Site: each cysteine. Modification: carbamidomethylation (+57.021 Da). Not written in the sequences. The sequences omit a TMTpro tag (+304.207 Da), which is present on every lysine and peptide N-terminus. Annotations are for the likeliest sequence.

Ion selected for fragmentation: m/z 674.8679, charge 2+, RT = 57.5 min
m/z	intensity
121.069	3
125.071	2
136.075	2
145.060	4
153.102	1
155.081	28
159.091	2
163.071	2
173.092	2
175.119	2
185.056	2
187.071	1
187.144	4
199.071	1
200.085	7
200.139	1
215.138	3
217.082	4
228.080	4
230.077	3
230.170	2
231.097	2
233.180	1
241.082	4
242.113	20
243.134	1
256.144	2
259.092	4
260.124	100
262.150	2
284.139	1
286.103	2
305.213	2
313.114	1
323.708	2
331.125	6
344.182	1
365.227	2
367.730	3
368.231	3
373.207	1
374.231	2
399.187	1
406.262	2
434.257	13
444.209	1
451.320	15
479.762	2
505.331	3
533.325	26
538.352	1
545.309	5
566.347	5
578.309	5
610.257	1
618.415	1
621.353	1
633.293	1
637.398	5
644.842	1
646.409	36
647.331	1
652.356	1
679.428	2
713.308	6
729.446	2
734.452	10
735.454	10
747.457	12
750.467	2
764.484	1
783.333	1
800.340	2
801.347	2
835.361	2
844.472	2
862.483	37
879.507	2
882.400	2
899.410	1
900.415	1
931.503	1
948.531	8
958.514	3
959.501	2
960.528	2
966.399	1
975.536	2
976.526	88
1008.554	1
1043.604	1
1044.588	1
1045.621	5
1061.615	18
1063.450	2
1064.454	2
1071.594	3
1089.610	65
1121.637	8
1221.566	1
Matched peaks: y(2)-H2O at 145.060 | internal PG at 155.081 | y(2) at 163.071 | internal IT-CO at 187.144 | internal TD-H2O at 199.071 | internal IT at 215.138 | internal TD at 217.082 | internal DN at 230.077 | y(3)-H2O at 242.113 | y(3) at 260.124 | cleaved tag at 305.213 | internal TDN-H2O at 313.114 | internal TDN at 331.125 | y(4) at 373.207 | a(1) at 406.262 | b(1) at 434.257 | internal ITDN at 444.209 | a(2) at 505.331 | b(2) at 533.325 | a(3) at 618.415 | b(3) at 646.409 | b(4)-H2O at 729.446 | b(4) at 747.457 | b(5)-H2O at 844.472 | b(5) at 862.483 | a(6) at 948.531 | b(6)-H2O at 958.514 | b(6)-NH3 at 959.501 | b(6) at 976.526 | a(7) at 1061.615 | b(7)-H2O at 1071.594 | b(7) at 1089.610
Candidate: EVITDNLPGS
Probability correct: 99%
Not ruled out: none
Modifications: only the fixed ones | Calculated monoisotopic mass: 1347.7207 Da | Mass error: +0.4 ppm | Matched intensity: 73% | Bond coverage: 8 of 9 | Species: Mus musculus | Neutral mass: 1347.721 Da | Cleavage: one end was not made by the enzyme

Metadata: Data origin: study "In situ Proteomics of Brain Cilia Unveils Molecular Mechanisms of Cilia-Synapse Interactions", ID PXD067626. This sample is of Mus musculus origin. Recorded for this sample: extract: streptavidin-enriched biotinylated proteins; fraction: fraction 1. Digested with trypsin. Fragmentation = HCD.